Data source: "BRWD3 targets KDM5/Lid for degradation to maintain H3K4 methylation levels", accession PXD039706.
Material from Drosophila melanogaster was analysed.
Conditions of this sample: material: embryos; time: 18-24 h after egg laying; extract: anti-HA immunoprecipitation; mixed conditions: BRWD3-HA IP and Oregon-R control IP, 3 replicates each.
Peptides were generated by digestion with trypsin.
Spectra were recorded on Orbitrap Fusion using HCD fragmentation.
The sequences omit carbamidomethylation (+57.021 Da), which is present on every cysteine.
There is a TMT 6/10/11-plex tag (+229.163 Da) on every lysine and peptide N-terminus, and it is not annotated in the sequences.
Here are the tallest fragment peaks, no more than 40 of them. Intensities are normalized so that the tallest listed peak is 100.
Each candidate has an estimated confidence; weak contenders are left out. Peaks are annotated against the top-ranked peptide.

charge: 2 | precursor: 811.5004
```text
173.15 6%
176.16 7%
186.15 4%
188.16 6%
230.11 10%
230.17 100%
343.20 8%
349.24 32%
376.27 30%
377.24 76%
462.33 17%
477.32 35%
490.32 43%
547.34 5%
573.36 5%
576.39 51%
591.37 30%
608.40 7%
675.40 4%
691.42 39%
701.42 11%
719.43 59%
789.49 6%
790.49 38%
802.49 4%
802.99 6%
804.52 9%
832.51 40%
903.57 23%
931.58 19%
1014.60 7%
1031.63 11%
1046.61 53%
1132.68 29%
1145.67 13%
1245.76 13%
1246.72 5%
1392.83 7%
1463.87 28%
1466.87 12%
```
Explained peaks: 376.27 y1, 477.32 y2, 576.39 y3, 691.42 y4, 790.49 y5, 903.57 y6, 1031.63 y7, 1132.68 y8, 1245.76 y9, 377.24 b1, 490.32 b2, 591.37 b3, 719.43 b4, 832.51 b5, 931.58 b6, 1046.61 b7, 1145.67 b8, 1246.72 b9, 1014.60 y7-NH3, 573.36 b3-H2O, 701.42 b4-H2O, 349.24 a1, 462.33 a2, 804.52 a5, 802.49 precursor-H2O++, 802.99 precursor-NH3++, 230.11 internal TQ, 343.20 internal ITQ, 230.17 cleaved tag
Top candidate: FITQIVDVTK
Reliability: 99%
Competing matches: nothing close
Elemental formula: C70[13C]8H130N14[15N]2O20 | Calculated mass: 1620.9856 Da | Precursor error: +0.4 ppm | Matched intensity: 90% | Cleavages seen: 9 of 9 | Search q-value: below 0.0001 | Protein: Titin (sls, Q9I7U4) | Taxon: Drosophila melanogaster | Observed mass: 1620.986 Da | Residues whose order the peaks leave open: none